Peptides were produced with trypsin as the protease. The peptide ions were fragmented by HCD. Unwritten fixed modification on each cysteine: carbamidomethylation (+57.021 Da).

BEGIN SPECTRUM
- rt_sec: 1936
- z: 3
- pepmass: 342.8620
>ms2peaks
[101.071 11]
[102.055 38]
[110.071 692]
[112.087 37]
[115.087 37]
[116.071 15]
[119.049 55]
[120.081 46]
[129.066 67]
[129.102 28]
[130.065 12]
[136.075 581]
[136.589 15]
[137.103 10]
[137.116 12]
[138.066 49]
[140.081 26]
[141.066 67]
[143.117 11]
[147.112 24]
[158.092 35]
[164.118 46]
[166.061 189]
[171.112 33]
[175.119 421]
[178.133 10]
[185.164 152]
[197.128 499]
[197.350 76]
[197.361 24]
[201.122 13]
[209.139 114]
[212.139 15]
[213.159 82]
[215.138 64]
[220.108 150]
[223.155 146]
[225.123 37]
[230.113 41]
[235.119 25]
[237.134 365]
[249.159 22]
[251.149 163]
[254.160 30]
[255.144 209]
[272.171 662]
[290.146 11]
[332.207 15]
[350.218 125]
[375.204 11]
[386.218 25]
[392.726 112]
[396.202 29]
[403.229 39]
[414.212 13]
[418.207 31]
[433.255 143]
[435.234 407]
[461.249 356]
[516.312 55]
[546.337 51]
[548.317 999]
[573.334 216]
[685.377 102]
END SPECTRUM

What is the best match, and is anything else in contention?
ELVHLYPR
Certainty: 99%
Not ruled out: none

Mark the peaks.
102.055 [a1], 110.071 [imm. H], 112.087 [imm. R-NH3], 136.075 [imm. Y], 136.589 [y2^2], 158.092 [y1-NH3], 175.119 [y1], 185.164 [int(LV-CO)], 209.139 [int(VH-CO)], 213.159 [int(LV)], 215.138 [a2], 223.155 [int(HL-CO)], 225.123 [b2-H2O], 237.134 [int(VH)], 251.149 [int(HL)], 254.160 [y2-H2O], 255.144 [y2-NH3], 272.171 [y2], 350.218 [int(LVH)], 392.726 [y6^2], 414.212 [int(HLY)], 418.207 [y3-NH3], 435.234 [y3], 461.249 [b4-H2O], 548.317 [y4], 685.377 [y5]

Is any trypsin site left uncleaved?
Missed cleavages: none.

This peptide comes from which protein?
Serine--tRNA ligase, mitochondrial (SARS2, Q9NP81), residues 148 to 155.